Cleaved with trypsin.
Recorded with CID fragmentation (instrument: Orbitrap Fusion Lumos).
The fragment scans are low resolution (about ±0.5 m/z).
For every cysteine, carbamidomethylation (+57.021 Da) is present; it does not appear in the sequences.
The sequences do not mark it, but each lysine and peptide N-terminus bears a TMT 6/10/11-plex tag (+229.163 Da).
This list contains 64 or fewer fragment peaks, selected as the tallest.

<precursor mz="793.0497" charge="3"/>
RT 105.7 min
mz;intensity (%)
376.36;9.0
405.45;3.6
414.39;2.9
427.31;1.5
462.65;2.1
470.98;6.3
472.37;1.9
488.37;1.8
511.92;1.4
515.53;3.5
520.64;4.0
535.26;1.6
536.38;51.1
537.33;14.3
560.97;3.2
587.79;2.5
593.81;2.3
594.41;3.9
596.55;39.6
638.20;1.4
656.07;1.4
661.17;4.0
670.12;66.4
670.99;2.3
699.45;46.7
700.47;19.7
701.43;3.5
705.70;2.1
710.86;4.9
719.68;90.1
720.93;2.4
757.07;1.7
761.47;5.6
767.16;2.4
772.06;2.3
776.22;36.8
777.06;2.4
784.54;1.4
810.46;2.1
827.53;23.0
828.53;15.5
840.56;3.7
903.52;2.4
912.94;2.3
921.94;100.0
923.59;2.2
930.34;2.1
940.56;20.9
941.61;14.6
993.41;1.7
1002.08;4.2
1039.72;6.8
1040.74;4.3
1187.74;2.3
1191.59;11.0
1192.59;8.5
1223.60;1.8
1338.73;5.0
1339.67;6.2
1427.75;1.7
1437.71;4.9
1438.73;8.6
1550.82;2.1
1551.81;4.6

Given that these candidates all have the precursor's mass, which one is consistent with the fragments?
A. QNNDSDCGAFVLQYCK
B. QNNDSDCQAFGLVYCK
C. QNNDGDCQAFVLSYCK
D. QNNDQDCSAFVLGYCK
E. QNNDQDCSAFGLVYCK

The peptide is QNNDSDCGAFVLQYCK (A). Looking at matched b and y ions, we get 17 for A, 8 for B, 6 for C, 7 for D and 7 for E.

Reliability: 0.99
Assigned peaks: y1 +K at 376.36, y2 +C at 536.38, y3 +Y at 699.45, y4 +Q at 827.53, y4++ at 414.39, y5 +L at 940.56, y5++ at 470.98, y6 +V at 1039.72, y7++ +F at 593.81, b2 +QN at 472.37, b4 +ND at 701.43, b6 +SD at 903.52, b8++ +CG at 560.97, b9 +A at 1191.59, b9++ at 596.55, b10 +F at 1338.73, b10++ at 670.12, b11 +V at 1437.71, b11++ at 719.68, b12 +L at 1550.82, b12++ at 776.22, y4-NH3 at 810.46, y5-NH3 at 923.59, y2 13C at 537.33, y3 13C at 700.47, y4 13C at 828.53, y5 13C at 941.61, y6 13C at 1040.74, b9 13C at 1192.59